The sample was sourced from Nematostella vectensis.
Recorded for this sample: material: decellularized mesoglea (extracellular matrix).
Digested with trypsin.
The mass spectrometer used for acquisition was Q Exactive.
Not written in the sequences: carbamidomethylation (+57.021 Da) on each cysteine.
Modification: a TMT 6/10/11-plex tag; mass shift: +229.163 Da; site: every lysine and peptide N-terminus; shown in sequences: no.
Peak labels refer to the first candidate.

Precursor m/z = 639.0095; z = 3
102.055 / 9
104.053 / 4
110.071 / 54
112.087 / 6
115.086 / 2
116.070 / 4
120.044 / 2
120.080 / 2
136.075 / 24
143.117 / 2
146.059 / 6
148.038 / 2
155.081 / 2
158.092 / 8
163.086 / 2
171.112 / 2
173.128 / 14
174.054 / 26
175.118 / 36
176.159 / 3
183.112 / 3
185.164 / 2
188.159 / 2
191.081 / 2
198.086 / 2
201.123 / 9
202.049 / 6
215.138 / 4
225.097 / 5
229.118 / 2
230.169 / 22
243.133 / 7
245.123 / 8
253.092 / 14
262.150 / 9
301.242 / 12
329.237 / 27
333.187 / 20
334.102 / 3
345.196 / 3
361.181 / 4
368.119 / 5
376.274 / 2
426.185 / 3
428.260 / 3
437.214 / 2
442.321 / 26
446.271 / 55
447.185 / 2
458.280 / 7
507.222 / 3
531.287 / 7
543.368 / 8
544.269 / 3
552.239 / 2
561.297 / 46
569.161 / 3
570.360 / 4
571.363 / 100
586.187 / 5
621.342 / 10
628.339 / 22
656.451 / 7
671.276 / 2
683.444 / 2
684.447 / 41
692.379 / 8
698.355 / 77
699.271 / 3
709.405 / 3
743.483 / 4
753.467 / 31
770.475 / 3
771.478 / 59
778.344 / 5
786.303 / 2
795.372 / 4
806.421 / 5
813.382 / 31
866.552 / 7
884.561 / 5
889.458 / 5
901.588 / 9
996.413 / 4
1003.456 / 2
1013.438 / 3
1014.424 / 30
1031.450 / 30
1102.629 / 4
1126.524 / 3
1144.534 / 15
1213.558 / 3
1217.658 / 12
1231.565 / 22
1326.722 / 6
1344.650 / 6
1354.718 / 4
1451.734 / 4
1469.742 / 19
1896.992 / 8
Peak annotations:
  175.118 y1 +R
  262.150 y2 +S
  333.187 y3 +A
  446.271 y4 +I
  561.297 y5 +D
  698.355 y6 +H
  813.382 y7 +D
  1031.450 y8 +W[+31.9898]
  1144.534 y9 +I
  1231.565 y10 +S
  1344.650 y11 +I
  329.237 b1 +V
  442.321 b2 +L
  571.363 b3 +E
  684.447 b4 +I
  771.478 b5 +S
  884.561 b6 +I
  1102.629 b7 +W[+31.9898]
  1217.658 b8 +D
  1354.718 b9 +H
  1469.742 b10 +D
  158.092 y1-NH3
  245.123 y2-NH3
  428.260 y4-H2O
  544.269 y5-NH3
  795.372 y7-H2O
  1013.438 y8-H2O
  1014.424 y8-NH3
  507.222 y8-H2O++
  1126.524 y9-H2O
  1213.558 y10-H2O
  753.467 b5-H2O
  866.552 b6-H2O
  1451.734 b10-H2O
  301.242 a1
  543.368 a3
  656.451 a4
  743.483 a5
  1326.722 a9
  173.128 int IS-CO
  183.112 int IS-H2O
  201.123 int IS
  215.138 int LE-CO
  225.097 int DH-CO
  229.118 int DI
  243.133 int LE
  253.092 int DH
  334.102 int W[+31.9898]D
  368.119 int DHD
  437.214 int HDIA
  447.185 int IW[+31.9898]D
  586.187 int W[+31.9898]DHD
  102.055 E immonium
  110.071 H immonium
  112.087 R-NH3 immonium
  230.169 tag ion
Potential peptides:
1. VLEISIW[+31.9898]DHDIASR, 0.90
PTMs: dioxidation on W7
Monoisotopic mass: 1914.0050 Da
Observed mass: 1914.007 Da
Stretches of unproven order: none